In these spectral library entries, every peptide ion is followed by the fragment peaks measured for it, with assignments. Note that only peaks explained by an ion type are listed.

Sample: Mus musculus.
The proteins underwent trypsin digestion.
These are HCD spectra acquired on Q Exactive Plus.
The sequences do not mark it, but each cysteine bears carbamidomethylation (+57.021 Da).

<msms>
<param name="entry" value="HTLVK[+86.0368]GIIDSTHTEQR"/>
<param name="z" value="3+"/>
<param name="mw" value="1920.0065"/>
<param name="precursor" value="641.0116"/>
<mass_to_charge>110.0716 973.4374 239.1147 1086.5208 533.2695 858.4099 670.3314 303.1789 722.4223 187.1444 1256.6271 335.6686 835.5078 385.2459 451.2668 771.3785 704.4121 215.1406 817.4973 735.8880 211.1190 175.1194 665.3956 272.1599 352.1985 326.6627 1470.7607 432.2224 487.2236 635.0093 429.7097 1199.6149 955.4266</mass_to_charge>
<y>100 58 50 40 40 39 32 28 28 27 26 20 19 15 15 14 13 13 12 12 11 11 10 10 10 10 9 8 8 8 7 7 7</y>
<annotation>"imm H" "y8" "b2" "y9" "y4" "y7" "y5" "y2" "b6" "internal TL-CO" "y11" "y5++" "b7" "internal K[+86.0368]GI" "b4" "y6" "b6-H2O" "internal TL" "b7-H2O" "y12++" "a2" "y1" "b5" "internal K[+86.0368]G" "b3" "y5-H2O++" "y12" "y3" "y8++" "parent-H2O+++" "y7++" "y10" "y8-H2O"</annotation>
</msms>
Probability: 0.90

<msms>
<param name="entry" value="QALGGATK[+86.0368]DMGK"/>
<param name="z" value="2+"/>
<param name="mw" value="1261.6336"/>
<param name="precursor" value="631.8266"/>
<mass_to_charge>950.4650 172.1086 182.0931 200.1037 1063.5521 335.1754 204.1348 450.2029 765.3831 893.4423 664.3373 296.1606 622.8215 910.4666 313.1877 431.2156 836.4236 129.1027 147.1133 353.1827 410.2021 295.1776 330.1646 183.0774 932.4520 186.1244 130.0859 287.1359</mass_to_charge>
<y>100 59 54 54 48 47 45 45 40 35 35 33 32 28 25 20 18 18 17 15 13 13 13 11 10 10 6 6</y>
<annotation>"y9" "a2" "b2-H2O" "b2" "y10" "y3" "y2" "y4" "y6" "y8" "y5" "b3-NH3" "parent-H2O++" "b9-H2O" "b3" "internal TK[+86.0368]D" "y7" "y1-H2O" "y1" "b4-NH3" "b5-NH3" "b3-H2O" "internal K[+86.0368]D" "b2-NH3" "y9-H2O" "y2-H2O" "y1-NH3" "internal GGAT"</annotation>
</msms>
Probability: 0.90